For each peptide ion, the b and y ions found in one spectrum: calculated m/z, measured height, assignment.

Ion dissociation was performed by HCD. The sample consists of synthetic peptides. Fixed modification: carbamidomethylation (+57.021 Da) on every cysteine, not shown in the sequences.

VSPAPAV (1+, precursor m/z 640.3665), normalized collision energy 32
```text
187.108 600 "b(2)+"
189.123 300 "y(2)+"
284.160 500 "b(3)+"
286.176 10000 "y(3)+"
355.198 800 "b(4)+"
357.213 400 "y(4)+"
452.250 200 "b(5)+"
454.266 2200 "y(5)+"
523.287 200 "b(6)+"
541.298 500 "y(6)+"
```

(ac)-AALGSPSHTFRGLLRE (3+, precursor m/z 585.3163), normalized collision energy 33
```text
185.092 1300 "b(2)+"
298.176 700 "b(3)+"
355.198 500 "b(4)+"
496.288 200 "y(8)++"
564.817 200 "y(9)++"
587.351 200 "y(5)+"
608.333 300 "y(10)++"
656.860 3201 "y(11)++"
700.376 1600 "y(12)++"
728.886 10000 "y(13)++"
785.428 1899 "y(14)++"
820.947 600 "y(15)++"
```

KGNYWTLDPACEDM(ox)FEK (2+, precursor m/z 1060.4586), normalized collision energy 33
```text
147.113 1200 "y(1)+"
186.124 300 "b(2)+"
276.155 1100 "y(2)+"
300.167 1200 "b(3)+"
423.224 1200 "y(3)+"
463.230 1700 "b(4)+"
570.259 2000 "y(4)+"
649.309 2400 "b(5)+"
685.286 1100 "y(5)+"
750.357 1899 "b(6)+"
775.833 300 "b(13)++"
814.329 600 "y(6)+"
863.441 2400 "b(7)+"
974.359 1000 "y(7)+"
978.468 10000 "b(8)+"
1045.396 300 "y(8)+"
1142.449 8198 "y(9)+"
1146.558 1200 "b(10)+"
1257.476 1899 "y(10)+"
1306.589 1600 "b(11)+"
1370.560 1100 "y(11)+"
1435.631 300 "b(12)+"
1471.608 1400 "y(12)+"
1550.658 700 "b(13)+"
1657.687 600 "y(13)+"
```

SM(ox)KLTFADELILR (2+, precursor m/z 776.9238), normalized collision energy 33
```text
175.119 1100 "y(1)+"
235.075 2700 "b(2)+"
288.203 500 "y(2)+"
363.170 1200 "b(3)+"
401.287 300 "y(3)+"
476.254 1600 "b(4)+"
514.371 700 "y(4)+"
577.301 500 "b(5)+"
633.326 100 "b(11)++"
643.414 2200 "y(5)+"
659.890 2200 "y(11)++"
724.370 200 "b(6)+"
733.408 200 "y(12)++"
758.441 1400 "y(6)+"
795.407 100 "b(7)+"
829.478 2900 "y(7)+"
976.546 4500 "y(8)+"
1077.594 10000 "y(9)+"
1190.678 5298 "y(10)+"
1318.773 1400 "y(11)+"
```

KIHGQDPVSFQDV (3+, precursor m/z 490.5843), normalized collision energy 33
```text
118.086 9902 "y(1)+"
233.113 10000 "y(2)+"
242.186 600 "b(2)+"
340.180 2300 "b(6)++"
361.172 400 "y(3)+"
379.245 1600 "b(3)+"
388.706 3899 "b(7)++"
436.267 200 "b(4)+"
438.240 4199 "b(8)++"
481.756 8799 "b(9)++"
555.291 1899 "b(10)++"
564.325 1200 "b(5)+"
619.320 500 "b(11)++"
676.833 900 "b(12)++"
679.352 4500 "b(6)+"
776.405 800 "b(7)+"
791.393 200 "y(7)+"
875.473 3000 "b(8)+"
962.505 1400 "b(9)+"
1109.574 700 "b(10)+"
```

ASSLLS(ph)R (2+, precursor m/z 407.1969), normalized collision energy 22
```text
159.076 6499 "b(2)+"
175.119 1000 "y(1)+"
246.108 500 "b(3)+"
284.646 300 "y(4)++"
328.162 2000 "y(5)++"
342.117 1500 "y(2)+"
359.193 400 "b(4)+"
371.678 2600 "y(6)++"
455.201 3101 "y(3)+"
568.285 2900 "y(4)+"
655.317 10000 "y(5)+"
742.349 2100 "y(6)+"
```

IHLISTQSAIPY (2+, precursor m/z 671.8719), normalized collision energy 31
```text
182.081 500 "y(1)+"
251.150 400 "b(2)+"
279.134 10000 "y(2)+"
364.234 900 "b(3)+"
392.218 200 "y(3)+"
440.748 100 "b(8)++"
477.318 600 "b(4)+"
564.350 200 "b(5)+"
665.398 200 "b(6)+"
793.457 400 "b(7)+"
880.489 400 "b(8)+"
951.526 1500 "b(9)+"
1064.610 1500 "b(10)+"
```

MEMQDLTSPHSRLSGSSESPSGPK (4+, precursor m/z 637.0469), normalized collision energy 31
```text
147.113 1099 "y(1)+"
243.140 439 "y(5)++"
244.166 1428 "y(2)+"
261.090 8242 "b(2)+"
301.187 1208 "y(3)+"
388.219 220 "y(4)+"
392.131 330 "b(3)+"
394.693 220 "y(8)++"
438.209 220 "y(9)++"
485.272 1868 "y(5)+"
504.918 879 "y(15)+++"
510.236 220 "y(11)++"
537.269 1868 "y(16)+++"
566.280 1318 "y(17)+++"
572.304 2527 "y(6)+"
599.962 549 "y(18)+++"
635.216 439 "b(5)+"
637.657 1538 "y(19)+++"
644.828 659 "y(13)++"
675.999 1428 "y(20)+++"
688.344 2747 "y(14)++"
701.346 1099 "y(7)+"
718.686 1208 "y(21)+++"
756.874 2197 "y(15)++"
762.366 2747 "y(22)+++"
788.378 769 "y(8)+"
805.400 10000 "y(16)++"
848.916 6592 "y(17)++"
875.411 439 "y(9)+"
879.401 220 "b(16)++"
899.440 9121 "y(18)++"
932.432 989 "y(10)+"
955.982 2856 "y(19)++"
1013.495 6812 "y(20)++"
1019.464 769 "y(11)+"
1077.525 1208 "y(21)++"
```

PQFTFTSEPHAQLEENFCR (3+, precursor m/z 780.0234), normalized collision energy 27
```text
175.119 400 "y(1)+"
226.119 6699 "b(2)+"
373.187 1899 "b(3)+"
474.235 300 "b(4)+"
482.218 300 "y(3)+"
586.772 900 "b(10)++"
596.261 300 "y(4)+"
621.303 300 "b(5)+"
622.291 400 "b(11)++"
652.296 1000 "y(10)++"
686.320 400 "b(12)++"
700.822 6699 "y(11)++"
808.860 1600 "y(13)++"
854.346 1100 "y(6)+"
859.384 3201 "y(14)++"
932.918 3501 "y(15)++"
938.425 800 "b(8)+"
967.430 900 "y(7)+"
983.442 4800 "y(16)++"
1056.976 10000 "y(17)++"
1095.489 1200 "y(8)+"
1121.005 1300 "y(18)++"
1166.526 1300 "y(9)+"
1400.638 1600 "y(11)+"
```

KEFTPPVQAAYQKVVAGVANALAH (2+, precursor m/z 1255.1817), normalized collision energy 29
```text
156.077 1400 "y(1)+"
227.114 1100 "y(2)+"
258.145 200 "b(2)+"
340.198 700 "y(3)+"
405.213 200 "b(3)+"
411.235 700 "y(4)+"
506.261 1801 "b(4)+"
525.278 900 "y(5)+"
596.315 1400 "y(6)+"
603.314 500 "b(5)+"
695.383 800 "y(7)+"
752.405 1200 "y(8)+"
799.435 800 "b(7)+"
823.442 1500 "y(9)+"
922.510 1200 "y(10)+"
927.493 800 "b(8)+"
957.528 400 "b(18)++"
993.046 200 "b(19)++"
998.531 500 "b(9)+"
1002.555 10000 "y(20)++"
1021.579 700 "y(11)+"
1053.079 1100 "y(21)++"
1069.568 700 "b(10)+"
1085.586 1300 "b(21)++"
1126.613 800 "y(22)++"
1142.128 2400 "b(22)++"
1149.674 400 "y(12)+"
1177.647 4099 "b(23)++"
1191.134 500 "y(23)++"
1232.631 400 "b(11)+"
1277.732 300 "y(13)+"
1440.796 200 "y(14)+"
```

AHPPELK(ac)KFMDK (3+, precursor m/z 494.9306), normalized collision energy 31
```text
147.113 900 "y(1)+"
209.103 5498 "b(2)+"
262.140 800 "y(2)+"
393.180 300 "y(3)+"
419.728 200 "y(6)++"
476.270 200 "y(7)++"
540.249 600 "y(4)+"
540.792 200 "y(8)++"
589.318 3601 "y(9)++"
637.844 10000 "y(10)++"
668.344 500 "y(5)+"
838.449 300 "y(6)+"
951.533 400 "y(7)+"
1080.576 400 "y(8)+"
1177.629 700 "y(9)+"
```

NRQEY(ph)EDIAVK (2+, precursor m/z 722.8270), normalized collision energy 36
```text
147.113 3799 "y(1)+"
246.181 2700 "y(2)+"
271.151 900 "b(2)+"
317.218 1700 "y(3)+"
386.145 400 "b(5)++"
399.210 400 "b(3)+"
430.302 1400 "y(4)+"
450.666 400 "b(6)++"
508.179 2100 "b(7)++"
528.253 1200 "b(4)+"
545.329 200 "y(5)+"
564.721 200 "b(8)++"
600.240 100 "b(9)++"
771.282 700 "b(5)+"
900.325 900 "b(6)+"
1015.352 10000 "b(7)+"
1128.436 1801 "b(8)+"
1199.473 3401 "b(9)+"
1298.541 700 "b(10)+"
```

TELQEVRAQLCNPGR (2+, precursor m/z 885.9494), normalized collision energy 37
```text
175.119 5000 "y(1)+"
231.098 10000 "b(2)+"
232.140 500 "y(2)+"
329.193 6099 "y(3)+"
344.182 2000 "b(3)+"
443.236 1700 "y(4)+"
472.240 1000 "b(4)+"
528.278 400 "b(9)++"
536.277 600 "y(9)++"
585.812 5498 "y(10)++"
601.283 900 "b(5)+"
603.267 2500 "y(5)+"
650.333 800 "y(11)++"
700.351 600 "b(6)+"
716.351 2600 "y(6)+"
770.904 5898 "y(13)++"
835.426 500 "y(14)++"
844.409 2300 "y(7)+"
856.452 1400 "b(7)+"
915.447 5801 "y(8)+"
927.489 400 "b(8)+"
1055.548 2500 "b(9)+"
1071.548 300 "y(9)+"
1168.632 1100 "b(10)+"
1328.663 1100 "b(11)+"
1442.706 2600 "b(12)+"
1596.780 600 "b(14)+"
```